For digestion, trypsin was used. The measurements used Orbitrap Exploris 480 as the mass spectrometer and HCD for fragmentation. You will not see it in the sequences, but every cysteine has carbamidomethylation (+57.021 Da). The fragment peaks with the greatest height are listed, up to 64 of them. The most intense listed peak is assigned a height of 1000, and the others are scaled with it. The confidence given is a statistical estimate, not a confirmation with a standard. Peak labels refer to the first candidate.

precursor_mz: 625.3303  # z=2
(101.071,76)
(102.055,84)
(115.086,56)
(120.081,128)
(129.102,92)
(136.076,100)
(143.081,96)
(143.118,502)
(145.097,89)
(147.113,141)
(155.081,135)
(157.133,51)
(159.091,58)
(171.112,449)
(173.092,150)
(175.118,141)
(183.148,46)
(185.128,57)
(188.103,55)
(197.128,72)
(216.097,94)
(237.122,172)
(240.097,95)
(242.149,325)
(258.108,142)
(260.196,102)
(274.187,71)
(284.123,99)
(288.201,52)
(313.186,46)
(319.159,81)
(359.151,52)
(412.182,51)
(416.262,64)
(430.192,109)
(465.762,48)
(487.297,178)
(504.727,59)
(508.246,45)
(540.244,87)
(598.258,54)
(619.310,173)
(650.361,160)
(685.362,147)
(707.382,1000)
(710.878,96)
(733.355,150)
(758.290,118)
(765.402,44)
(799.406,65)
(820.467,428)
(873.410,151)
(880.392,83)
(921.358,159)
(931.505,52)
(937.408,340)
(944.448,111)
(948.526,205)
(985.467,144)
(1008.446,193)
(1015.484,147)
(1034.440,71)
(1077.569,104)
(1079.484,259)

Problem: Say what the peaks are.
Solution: 175.118 y1, 288.201 y2, 416.262 y3, 487.297 y4, 650.361 y5, 707.382 y6, 820.467 y7, 948.526 y8, 1077.569 y9, 173.092 b2, 430.192 b4, 931.505 y8-NH3, 155.081 b2-H2O, 284.123 b3-H2O, 412.182 b4-H2O, 944.448 b9-H2O, 145.097 a2, 101.071 imm(Q), 102.055 imm(E), 136.076 imm(Y)

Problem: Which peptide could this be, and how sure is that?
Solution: ATEQLGYAQLR
Confidence: 99%
Apparently also in the isolation window: AVAAGM(ox)NPM(ox)DLK/2 at m/z 625.30, with 147.113 y1, 171.112 b2, 242.149 b3, 260.196 y2, 313.186 b4, 619.310 y5, 733.355 y6, 880.392 y7, 937.408 y8, 1008.446 y9, 1079.484 y10